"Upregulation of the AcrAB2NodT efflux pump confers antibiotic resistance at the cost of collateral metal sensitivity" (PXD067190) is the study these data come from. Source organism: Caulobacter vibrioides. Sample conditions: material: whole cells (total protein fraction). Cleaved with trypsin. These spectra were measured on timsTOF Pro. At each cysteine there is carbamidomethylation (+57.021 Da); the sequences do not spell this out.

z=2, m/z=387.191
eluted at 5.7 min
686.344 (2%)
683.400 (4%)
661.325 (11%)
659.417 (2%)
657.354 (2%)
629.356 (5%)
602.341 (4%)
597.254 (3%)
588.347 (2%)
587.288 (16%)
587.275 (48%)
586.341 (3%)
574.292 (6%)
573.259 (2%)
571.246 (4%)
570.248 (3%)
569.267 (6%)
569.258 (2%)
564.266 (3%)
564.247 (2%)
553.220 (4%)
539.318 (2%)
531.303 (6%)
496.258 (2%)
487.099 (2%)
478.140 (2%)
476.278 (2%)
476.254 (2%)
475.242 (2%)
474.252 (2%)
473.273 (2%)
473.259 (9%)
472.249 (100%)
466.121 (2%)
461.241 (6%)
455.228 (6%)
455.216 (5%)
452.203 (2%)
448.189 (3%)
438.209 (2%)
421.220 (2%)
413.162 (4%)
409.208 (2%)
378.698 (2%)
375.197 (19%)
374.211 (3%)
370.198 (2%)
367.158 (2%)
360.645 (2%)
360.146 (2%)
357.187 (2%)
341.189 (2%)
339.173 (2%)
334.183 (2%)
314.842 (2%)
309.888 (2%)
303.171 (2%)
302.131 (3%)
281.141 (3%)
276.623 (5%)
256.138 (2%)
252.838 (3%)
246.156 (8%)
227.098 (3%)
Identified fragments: 246.156 = y2, 302.131 = b3, 357.187 = y3-H2O, 375.197 = y3, 413.162 = internal-DPEA, 472.249 = y4, 569.267 = y5-H2O, 570.248 = y5-NH3, 587.275 = y5, 686.344 = y6
Best candidate: SVDPEAR (prob. 99%)
Modified residues: none; Monoisotopic mass: 772.3715 Da; Share of listed intensity explained: 53%; Bonds covered: 5 of 6; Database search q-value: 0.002; Observed mass: 772.367 Da; Order not shown by the fragments: A6-R7